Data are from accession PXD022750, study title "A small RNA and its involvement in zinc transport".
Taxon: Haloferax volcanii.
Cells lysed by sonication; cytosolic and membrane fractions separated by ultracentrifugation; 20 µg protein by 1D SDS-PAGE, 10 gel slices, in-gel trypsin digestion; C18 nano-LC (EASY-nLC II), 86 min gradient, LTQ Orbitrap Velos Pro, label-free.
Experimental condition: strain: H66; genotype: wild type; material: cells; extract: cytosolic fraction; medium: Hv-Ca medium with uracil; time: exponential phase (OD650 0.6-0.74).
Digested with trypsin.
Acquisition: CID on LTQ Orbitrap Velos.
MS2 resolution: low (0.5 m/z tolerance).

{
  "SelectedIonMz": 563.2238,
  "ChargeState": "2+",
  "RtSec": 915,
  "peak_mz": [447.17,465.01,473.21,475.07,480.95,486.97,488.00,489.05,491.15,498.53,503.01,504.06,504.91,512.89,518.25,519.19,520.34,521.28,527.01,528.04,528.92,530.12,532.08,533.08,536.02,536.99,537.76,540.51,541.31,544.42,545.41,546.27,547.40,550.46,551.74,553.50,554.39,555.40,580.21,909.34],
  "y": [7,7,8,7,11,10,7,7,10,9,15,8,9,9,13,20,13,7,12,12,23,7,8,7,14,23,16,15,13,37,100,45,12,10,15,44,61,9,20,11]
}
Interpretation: TDDDVEEM[+15.9949]R - 98%
Modifications: oxidation on M8 | Chemical formula: C42H68N12O22S | Calculated mass: 1124.4292 Da | Mass error: +3.4 ppm | Matched intensity: 16% | Neutral mass: 1124.433 Da | Stretches of unproven order: E6-R9
Peak assignments:
447.17: b4
512.89: y8 2+
554.39: parent-H2O 2+
580.21: y4
909.34: y7